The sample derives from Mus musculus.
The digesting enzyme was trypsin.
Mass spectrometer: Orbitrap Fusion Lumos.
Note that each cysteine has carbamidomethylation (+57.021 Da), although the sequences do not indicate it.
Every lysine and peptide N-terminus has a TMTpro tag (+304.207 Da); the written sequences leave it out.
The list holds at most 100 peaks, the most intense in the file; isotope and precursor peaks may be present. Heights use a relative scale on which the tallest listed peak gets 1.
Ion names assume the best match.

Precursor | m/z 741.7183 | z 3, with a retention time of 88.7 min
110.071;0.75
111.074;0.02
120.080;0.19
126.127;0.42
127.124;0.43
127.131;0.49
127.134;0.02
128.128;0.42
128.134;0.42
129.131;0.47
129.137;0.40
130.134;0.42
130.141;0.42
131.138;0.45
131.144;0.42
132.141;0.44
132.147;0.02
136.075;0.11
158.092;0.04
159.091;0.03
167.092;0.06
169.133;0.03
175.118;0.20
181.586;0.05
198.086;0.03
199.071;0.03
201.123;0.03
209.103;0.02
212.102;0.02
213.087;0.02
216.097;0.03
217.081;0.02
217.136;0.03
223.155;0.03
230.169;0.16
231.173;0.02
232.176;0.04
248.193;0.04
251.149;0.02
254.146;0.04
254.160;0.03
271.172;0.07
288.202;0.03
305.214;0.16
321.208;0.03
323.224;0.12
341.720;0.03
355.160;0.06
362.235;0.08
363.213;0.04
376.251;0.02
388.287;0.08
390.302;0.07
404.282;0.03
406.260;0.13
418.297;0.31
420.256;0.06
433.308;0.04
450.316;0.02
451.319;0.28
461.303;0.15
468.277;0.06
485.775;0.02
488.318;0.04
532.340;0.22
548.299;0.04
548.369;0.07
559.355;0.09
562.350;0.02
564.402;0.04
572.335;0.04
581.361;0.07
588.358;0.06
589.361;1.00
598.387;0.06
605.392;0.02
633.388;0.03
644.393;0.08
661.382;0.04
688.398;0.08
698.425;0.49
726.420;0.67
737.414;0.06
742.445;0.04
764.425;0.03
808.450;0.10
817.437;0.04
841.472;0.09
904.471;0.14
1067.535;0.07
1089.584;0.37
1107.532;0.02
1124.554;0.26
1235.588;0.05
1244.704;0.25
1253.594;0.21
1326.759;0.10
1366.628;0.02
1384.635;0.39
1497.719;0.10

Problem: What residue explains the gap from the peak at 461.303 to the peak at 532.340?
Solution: Difference 71.037, in line with alanine (A) (residue mass 71.037).

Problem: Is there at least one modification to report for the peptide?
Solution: Modifications to report: none.

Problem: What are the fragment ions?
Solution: 175.12 (y1 +R) | 288.20 (y2 +L) | 488.32 (y4 +SL) | 559.36 (y5 +A) | 688.40 (y6 +E) | 817.44 (y7 +E) | 904.47 (y8 +S) | 1067.54 (y9 +Y) | 1124.55 (y10 +G) | 1253.59 (y11 +E) | 1384.64 (y12 +M) | 1497.72 (y13 +I) | 362.24 (b1 +G) | 461.30 (b2 +V) | 532.34 (b3 +A) | 589.36 (b4 +G) | 726.42 (b5 +H) | 420.26 (b6^2 +I) | 485.78 (b7^2 +M) | 158.09 (y1-NH3) | 271.17 (y2-NH3) | 1107.53 (y10-NH3) | 1235.59 (y11-H2O) | 1366.63 (y12-H2O) | 433.31 (a2) | 698.43 (a5) | 199.07 (int. SE-H2O) | 201.12 (int. SL) | 217.08 (int. SE) | 223.16 (int. HI-CO) | 251.15 (int. HI) | 110.07 (H immonium) | 136.08 (Y immonium) | 305.21 (whole tag) | 126.13 (reporter) | 127.12 (reporter) | 127.13 (reporter) | 127.13 (reporter) | 128.13 (reporter) | 128.13 (reporter) | 129.13 (reporter) | 129.14 (reporter) | 130.13 (reporter) | 130.14 (reporter) | 131.14 (reporter) | 131.14 (reporter) | 132.14 (reporter) | 132.15 (reporter) | 111.07 (H immonium+i)

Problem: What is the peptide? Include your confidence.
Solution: GVAGHIMEGYSEEASLLR
Probability: 0.99

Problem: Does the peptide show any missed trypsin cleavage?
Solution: It has none.

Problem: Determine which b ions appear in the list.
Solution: b1, b2, b3, b4, b5, b6 and b7.